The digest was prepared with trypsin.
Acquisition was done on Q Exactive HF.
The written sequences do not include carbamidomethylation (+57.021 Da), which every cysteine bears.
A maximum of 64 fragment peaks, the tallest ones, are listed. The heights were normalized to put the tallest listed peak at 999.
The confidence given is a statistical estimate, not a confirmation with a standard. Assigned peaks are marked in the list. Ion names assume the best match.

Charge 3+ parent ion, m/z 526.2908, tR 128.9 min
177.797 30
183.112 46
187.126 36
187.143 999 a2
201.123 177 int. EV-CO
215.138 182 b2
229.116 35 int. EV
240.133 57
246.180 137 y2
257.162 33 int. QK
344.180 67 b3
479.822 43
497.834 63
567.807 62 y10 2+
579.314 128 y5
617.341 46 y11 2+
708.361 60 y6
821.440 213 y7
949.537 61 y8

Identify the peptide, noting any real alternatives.
TIEVGQKLQ[+0.9840]GFEVK (0.98)